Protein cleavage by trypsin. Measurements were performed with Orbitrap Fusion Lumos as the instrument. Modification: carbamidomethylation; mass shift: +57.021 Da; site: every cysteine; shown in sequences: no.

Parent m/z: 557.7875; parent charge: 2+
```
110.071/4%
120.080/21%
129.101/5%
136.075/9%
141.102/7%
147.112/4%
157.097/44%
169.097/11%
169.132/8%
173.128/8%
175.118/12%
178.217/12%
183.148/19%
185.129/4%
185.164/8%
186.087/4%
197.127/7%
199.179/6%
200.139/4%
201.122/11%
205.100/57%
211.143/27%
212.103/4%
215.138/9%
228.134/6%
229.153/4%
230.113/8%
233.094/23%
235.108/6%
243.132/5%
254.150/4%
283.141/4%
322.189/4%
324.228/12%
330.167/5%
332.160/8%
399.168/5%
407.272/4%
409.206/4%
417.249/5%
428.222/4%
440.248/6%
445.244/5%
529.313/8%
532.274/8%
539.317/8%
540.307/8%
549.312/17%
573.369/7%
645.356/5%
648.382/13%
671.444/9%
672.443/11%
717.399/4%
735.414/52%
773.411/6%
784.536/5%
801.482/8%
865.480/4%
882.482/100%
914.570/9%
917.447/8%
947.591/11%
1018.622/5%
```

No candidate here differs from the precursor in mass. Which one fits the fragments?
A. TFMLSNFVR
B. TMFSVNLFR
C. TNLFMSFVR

B, TMFSVNLFR.

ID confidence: 99%
Ion assignments:
120.080 → imm F
175.118 → y(1)+
200.139 → NL-CO internal
205.100 → a(2)+
228.134 → NL internal
233.094 → b(2)+
235.108 → FS internal
322.189 → y(2)+
549.312 → y(4)+
648.382 → y(5)+
717.399 → y(6)-H2O+
735.414 → y(6)+
882.482 → y(7)+